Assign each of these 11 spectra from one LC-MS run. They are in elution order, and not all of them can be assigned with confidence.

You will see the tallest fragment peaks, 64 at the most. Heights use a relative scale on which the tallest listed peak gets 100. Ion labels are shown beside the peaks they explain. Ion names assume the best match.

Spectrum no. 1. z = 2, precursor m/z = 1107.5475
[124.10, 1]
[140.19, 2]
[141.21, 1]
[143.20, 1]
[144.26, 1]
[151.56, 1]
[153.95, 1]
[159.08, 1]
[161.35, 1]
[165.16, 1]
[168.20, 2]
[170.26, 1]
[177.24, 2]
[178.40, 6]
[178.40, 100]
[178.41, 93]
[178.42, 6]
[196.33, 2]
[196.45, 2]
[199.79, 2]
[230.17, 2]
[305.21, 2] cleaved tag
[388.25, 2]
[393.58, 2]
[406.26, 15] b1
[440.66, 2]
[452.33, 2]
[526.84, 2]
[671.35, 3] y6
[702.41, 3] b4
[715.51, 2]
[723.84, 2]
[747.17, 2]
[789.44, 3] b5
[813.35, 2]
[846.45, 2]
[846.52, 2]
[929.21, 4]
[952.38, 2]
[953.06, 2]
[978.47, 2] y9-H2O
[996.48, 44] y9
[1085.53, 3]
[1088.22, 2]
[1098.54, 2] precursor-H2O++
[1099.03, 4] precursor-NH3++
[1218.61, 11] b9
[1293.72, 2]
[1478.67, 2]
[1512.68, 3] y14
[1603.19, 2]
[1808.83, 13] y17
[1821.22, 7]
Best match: (tmtpro)-TPAQSGAWDPNNPNTPSR
Match probability: 0.90
Next best: none
Elemental formula: C88[13C]7H145N27[15N]2O32 | Error: +0.8 ppm | Share of listed intensity explained: 28% | Bonds covered: 5 of 17

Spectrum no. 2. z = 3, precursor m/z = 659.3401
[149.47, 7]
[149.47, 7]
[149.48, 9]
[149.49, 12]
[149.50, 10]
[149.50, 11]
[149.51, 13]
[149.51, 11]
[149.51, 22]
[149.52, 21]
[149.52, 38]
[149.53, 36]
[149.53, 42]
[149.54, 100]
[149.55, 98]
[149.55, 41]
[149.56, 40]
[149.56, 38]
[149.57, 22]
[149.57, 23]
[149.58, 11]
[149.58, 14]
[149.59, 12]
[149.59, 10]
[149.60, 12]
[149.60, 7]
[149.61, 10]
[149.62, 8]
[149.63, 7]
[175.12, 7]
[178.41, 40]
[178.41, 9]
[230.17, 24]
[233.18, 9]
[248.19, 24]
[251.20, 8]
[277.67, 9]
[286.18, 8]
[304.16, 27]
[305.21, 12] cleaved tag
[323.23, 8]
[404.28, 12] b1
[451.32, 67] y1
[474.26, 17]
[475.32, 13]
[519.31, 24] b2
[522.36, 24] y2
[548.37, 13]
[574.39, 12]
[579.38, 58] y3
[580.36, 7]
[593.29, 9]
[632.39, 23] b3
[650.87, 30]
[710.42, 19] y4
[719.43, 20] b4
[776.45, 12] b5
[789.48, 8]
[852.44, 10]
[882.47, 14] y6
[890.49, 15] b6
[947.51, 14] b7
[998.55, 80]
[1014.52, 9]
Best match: (tmtpro)-VDISGNGM(ox)GDMGAK(tmtpro)
Match probability: 0.99
Next best: none
Elemental formula: C69[13C]14H140N18[15N]4O28S2 | Error: -0.8 ppm | Share of listed intensity explained: 23% | Bonds covered: 12 of 13

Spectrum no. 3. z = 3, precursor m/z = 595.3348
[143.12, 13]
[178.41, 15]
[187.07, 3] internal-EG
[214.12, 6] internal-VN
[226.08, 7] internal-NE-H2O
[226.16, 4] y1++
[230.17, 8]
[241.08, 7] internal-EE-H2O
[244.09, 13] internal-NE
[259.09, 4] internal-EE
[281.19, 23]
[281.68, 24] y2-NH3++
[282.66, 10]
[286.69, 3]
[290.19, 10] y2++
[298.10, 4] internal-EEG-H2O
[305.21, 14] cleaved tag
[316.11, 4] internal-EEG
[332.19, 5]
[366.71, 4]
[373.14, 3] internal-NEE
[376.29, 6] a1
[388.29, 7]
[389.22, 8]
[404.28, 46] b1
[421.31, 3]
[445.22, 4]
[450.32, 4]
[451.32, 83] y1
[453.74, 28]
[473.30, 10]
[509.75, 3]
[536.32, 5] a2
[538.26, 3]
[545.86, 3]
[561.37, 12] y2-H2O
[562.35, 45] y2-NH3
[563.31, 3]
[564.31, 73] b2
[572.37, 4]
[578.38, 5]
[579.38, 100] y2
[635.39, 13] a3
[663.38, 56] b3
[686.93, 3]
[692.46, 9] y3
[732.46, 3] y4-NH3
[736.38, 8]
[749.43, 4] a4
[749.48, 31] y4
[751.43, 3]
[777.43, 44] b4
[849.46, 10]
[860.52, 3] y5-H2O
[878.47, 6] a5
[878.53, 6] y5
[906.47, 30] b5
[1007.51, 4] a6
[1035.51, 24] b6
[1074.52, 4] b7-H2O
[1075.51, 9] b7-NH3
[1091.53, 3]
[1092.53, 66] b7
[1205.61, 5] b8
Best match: (tmtpro)-VC(cam)VNEEGIQK(tmtpro)
Match probability: 0.99
Next best: none
Elemental formula: C64[13C]14H132N16[15N]4O24S | Error: +1.7 ppm | Share of listed intensity explained: 80% | Bonds covered: 9 of 9

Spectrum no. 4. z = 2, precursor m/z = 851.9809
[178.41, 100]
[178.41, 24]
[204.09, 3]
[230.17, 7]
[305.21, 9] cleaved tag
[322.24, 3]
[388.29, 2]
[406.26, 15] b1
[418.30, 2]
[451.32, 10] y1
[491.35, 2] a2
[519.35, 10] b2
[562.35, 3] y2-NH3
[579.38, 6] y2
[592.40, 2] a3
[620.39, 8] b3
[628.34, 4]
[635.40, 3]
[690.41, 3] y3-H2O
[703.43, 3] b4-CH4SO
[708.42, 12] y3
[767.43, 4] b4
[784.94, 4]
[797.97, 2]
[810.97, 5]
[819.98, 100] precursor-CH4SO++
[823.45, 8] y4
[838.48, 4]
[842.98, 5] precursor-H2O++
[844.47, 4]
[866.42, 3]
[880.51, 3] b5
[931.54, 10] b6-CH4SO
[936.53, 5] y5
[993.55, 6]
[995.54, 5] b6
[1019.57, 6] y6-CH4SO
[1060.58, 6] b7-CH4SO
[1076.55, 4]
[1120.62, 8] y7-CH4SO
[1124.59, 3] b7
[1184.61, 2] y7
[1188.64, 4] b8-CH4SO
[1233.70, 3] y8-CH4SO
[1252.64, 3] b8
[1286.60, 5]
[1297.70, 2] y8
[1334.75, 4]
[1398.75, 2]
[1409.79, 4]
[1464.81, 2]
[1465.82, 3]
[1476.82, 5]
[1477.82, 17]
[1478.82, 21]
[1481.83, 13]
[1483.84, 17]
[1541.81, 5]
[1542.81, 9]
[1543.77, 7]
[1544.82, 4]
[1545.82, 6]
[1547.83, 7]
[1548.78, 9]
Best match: (tmtpro)-TITM(ox)LDEQK(tmtpro)
Match probability: 0.99
Next best: none
Elemental formula: C61[13C]14H129N13[15N]4O24S | Error: +0.3 ppm | Share of listed intensity explained: 45% | Bonds covered: 8 of 8

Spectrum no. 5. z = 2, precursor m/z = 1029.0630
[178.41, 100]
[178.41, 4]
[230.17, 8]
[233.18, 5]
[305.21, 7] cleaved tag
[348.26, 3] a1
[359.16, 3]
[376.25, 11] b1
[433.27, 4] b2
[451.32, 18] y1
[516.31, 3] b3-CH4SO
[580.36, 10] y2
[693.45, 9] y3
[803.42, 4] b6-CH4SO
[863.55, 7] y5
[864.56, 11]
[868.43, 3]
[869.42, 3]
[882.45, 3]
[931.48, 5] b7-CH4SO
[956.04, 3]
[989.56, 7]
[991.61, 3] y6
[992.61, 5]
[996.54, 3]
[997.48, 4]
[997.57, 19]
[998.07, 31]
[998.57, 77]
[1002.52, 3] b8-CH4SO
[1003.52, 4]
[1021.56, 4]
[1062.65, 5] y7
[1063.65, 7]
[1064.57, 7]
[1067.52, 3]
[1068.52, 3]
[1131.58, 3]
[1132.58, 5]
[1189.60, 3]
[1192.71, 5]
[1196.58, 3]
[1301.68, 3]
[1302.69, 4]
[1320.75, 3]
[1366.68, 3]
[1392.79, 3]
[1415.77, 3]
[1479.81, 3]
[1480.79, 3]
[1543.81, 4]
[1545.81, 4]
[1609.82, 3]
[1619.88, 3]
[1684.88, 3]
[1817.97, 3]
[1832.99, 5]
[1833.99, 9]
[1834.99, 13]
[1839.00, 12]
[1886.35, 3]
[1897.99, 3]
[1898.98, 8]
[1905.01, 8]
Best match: (tmtpro)-AGM(ox)SAEQAQGLLEK(tmtpro)
Match probability: 0.90
Next best: none
Elemental formula: C75[13C]14H151N19[15N]4O29S | Error: -0.3 ppm | Share of listed intensity explained: 17% | Bonds covered: 8 of 13

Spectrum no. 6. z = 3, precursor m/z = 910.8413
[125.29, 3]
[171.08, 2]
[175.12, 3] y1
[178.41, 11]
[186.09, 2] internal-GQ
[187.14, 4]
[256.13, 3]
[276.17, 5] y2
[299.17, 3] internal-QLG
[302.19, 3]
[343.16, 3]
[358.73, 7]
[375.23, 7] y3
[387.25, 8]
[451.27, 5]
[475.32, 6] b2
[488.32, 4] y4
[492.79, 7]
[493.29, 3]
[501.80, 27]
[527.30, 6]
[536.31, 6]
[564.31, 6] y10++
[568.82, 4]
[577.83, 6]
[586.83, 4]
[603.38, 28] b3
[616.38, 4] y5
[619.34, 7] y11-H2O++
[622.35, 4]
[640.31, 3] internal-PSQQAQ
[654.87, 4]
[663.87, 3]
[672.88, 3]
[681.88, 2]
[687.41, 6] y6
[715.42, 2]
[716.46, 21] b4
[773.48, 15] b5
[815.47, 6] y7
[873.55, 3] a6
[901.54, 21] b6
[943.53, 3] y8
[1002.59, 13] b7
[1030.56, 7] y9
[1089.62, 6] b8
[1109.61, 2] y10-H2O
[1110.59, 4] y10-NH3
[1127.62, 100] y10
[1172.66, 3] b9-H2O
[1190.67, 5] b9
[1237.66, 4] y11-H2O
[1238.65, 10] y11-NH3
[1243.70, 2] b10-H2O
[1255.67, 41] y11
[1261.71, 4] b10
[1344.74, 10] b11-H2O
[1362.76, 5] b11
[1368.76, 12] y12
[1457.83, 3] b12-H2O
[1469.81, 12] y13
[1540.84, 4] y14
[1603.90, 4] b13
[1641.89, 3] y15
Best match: (tmtpro)-GLQLGQTSTATIQPSQQAQIVTR
Match probability: 0.99
Next best: none
Elemental formula: C110[13C]7H201N33[15N]2O39 | Error: +0.9 ppm | Share of listed intensity explained: 76% | Bonds covered: 21 of 22

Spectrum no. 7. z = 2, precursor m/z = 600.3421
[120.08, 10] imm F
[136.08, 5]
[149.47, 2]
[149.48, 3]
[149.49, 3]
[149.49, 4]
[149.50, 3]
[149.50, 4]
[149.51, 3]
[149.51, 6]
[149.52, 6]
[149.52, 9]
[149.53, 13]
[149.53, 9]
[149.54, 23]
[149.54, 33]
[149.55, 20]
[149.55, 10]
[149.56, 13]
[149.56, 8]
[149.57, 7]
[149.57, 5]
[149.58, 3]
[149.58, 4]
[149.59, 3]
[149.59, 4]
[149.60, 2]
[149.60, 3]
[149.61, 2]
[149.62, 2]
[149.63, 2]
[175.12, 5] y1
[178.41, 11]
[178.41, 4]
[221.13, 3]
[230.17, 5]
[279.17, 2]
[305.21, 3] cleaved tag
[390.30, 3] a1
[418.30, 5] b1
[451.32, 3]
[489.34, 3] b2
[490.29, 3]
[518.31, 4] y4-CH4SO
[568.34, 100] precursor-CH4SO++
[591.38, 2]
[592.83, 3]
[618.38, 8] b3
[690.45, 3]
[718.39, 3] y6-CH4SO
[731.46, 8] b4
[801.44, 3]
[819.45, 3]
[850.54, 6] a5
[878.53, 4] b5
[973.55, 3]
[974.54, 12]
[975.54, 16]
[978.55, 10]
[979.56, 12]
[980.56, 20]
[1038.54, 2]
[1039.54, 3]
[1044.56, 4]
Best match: (tmtpro)-IAEIFM(ox)R
Match probability: 0.90
Next best: none
Elemental formula: C48[13C]7H91N11[15N]2O14S | Error: -0.7 ppm | Share of listed intensity explained: 32% | Bonds covered: 6 of 6

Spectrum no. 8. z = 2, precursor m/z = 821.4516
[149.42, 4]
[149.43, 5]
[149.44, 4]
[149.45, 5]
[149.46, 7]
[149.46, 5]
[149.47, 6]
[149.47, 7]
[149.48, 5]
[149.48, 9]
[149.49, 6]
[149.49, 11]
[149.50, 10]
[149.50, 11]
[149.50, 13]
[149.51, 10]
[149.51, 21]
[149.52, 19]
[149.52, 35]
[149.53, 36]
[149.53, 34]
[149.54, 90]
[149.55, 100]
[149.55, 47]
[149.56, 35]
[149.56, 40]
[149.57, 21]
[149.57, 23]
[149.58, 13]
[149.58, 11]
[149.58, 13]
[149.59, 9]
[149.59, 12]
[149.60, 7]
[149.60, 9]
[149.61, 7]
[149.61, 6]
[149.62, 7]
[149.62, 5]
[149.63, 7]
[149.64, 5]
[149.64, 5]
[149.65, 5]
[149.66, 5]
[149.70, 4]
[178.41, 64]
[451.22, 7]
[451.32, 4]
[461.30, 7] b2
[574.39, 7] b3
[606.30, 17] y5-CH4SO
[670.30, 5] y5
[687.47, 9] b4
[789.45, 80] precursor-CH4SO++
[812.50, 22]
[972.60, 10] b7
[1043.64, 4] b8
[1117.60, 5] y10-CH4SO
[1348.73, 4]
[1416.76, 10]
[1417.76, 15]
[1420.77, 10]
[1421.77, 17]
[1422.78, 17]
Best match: (tmtpro)-GVLLLGDAYNM(ox)R
Match probability: 0.90
Next best: none
Elemental formula: C66[13C]7H121N17[15N]2O21S | Error: +0.4 ppm | Share of listed intensity explained: 14% | Bonds covered: 5 of 11

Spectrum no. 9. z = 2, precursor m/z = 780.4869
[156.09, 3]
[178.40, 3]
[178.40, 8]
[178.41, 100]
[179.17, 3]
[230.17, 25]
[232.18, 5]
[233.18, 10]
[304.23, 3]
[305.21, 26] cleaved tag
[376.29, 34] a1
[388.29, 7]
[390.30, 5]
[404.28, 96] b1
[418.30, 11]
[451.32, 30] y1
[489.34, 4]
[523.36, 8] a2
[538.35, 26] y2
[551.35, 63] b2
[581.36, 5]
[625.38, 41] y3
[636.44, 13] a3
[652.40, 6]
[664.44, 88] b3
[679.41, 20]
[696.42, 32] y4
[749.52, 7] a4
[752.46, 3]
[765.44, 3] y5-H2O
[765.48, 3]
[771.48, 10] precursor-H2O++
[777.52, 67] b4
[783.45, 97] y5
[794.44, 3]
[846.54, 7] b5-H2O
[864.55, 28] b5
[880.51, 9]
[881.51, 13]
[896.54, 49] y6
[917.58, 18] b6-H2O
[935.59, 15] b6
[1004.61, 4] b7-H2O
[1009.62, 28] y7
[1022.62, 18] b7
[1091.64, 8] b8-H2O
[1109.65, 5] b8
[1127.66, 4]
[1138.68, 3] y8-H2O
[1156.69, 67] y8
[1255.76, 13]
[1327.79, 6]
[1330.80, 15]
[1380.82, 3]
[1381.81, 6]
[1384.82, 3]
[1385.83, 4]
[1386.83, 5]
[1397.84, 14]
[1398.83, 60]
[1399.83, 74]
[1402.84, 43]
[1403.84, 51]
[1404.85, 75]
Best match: (tmtpro)-VFLISASSK(tmtpro)
Match probability: 0.99
Next best: none
Elemental formula: C60[13C]14H124N12[15N]4O19 | Error: +0.8 ppm | Share of listed intensity explained: 59% | Bonds covered: 8 of 8
Apparently also in the isolation window: (tmtpro)-LYLADPMK(tmtpro) (2+, m/z 779.96): 581.36: b2, 679.41: y3, 765.48: b4, 794.44: y4, 880.51: b5

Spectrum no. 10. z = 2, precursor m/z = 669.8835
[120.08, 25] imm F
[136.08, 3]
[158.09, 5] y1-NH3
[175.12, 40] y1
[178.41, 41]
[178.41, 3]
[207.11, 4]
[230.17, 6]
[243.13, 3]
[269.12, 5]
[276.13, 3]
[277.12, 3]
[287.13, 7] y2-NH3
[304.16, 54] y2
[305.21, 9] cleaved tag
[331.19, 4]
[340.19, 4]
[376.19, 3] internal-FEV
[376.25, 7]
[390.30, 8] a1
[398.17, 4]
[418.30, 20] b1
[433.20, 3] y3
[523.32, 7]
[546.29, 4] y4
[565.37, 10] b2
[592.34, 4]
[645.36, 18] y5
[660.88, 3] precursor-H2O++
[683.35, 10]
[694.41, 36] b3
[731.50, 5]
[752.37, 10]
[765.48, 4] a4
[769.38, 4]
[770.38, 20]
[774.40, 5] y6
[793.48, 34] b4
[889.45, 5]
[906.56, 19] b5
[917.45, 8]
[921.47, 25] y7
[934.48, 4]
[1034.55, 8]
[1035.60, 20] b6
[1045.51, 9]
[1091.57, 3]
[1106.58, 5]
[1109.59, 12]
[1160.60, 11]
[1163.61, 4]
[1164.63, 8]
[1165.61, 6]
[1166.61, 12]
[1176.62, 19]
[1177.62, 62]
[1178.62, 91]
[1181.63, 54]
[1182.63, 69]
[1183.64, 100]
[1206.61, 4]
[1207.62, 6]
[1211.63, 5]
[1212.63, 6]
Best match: (tmtpro)-LFEVLEER
Match probability: 0.99
Next best: none
Elemental formula: C55[13C]7H100N12[15N]2O18 | Error: +0.7 ppm | Share of listed intensity explained: 35% | Bonds covered: 7 of 7

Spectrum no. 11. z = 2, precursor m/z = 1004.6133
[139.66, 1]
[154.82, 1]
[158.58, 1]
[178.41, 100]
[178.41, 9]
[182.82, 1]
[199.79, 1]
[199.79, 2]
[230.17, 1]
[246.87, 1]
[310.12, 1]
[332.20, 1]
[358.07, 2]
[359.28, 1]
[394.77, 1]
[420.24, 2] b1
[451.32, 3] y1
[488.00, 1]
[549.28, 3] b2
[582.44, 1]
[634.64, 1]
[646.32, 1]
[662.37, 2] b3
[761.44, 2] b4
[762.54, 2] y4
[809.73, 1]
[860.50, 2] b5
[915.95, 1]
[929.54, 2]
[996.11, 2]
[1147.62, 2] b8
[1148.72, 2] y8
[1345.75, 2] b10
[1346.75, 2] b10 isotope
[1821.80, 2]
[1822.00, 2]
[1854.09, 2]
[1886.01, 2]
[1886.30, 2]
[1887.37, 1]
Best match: (tmtpro)-DEIVVAESVVVIK(tmtpro)
Match probability: 0.55
Next best: (tmtpro)-DELVVAESVVVIK(tmtpro) (0.35)

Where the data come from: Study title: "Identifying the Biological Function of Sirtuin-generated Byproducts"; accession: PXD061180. Source organism: Homo sapiens. Conditions of this sample: strain: HCT116; material: cell lysate; extract: soluble fraction after 48-58 °C heat gradient; multiplexed treatments: water control, O-acetyl-ADP-ribose, ADP-ribose, nicotinamide, NAD, AMP (1 mM each). Peptides were produced with trypsin as the protease. These are HCD spectra acquired on Orbitrap Fusion Lumos.